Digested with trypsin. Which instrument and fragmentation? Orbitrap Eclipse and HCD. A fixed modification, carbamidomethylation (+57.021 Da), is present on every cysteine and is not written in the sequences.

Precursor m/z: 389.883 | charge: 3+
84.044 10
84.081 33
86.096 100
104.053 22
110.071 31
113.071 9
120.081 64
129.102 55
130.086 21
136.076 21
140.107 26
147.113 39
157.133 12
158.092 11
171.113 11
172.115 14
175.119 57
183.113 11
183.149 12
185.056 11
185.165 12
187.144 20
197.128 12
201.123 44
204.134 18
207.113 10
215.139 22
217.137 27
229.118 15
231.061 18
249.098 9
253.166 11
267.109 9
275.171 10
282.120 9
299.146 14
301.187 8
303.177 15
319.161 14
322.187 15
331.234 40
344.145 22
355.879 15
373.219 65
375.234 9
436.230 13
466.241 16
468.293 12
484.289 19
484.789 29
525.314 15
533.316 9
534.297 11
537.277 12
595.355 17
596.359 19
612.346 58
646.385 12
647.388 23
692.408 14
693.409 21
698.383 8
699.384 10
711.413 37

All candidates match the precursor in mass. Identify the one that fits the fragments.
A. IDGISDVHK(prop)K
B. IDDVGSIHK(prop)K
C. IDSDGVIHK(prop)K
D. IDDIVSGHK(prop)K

D.

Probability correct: 90%
Annotated peaks: 147.113 y1, 331.234 y2, 468.293 y3, 525.314 y4, 612.346 y5, 711.413 y6, 229.118 b2, 344.145 b3, 129.102 y1-H2O, 130.086 y1-NH3, 693.409 y6-H2O, 201.123 a2, 282.120 int(SGH), 466.241 int(SGHK(prop)), 84.081 Imm-K-NH3, 86.096 Imm-L/I, 110.071 Imm-H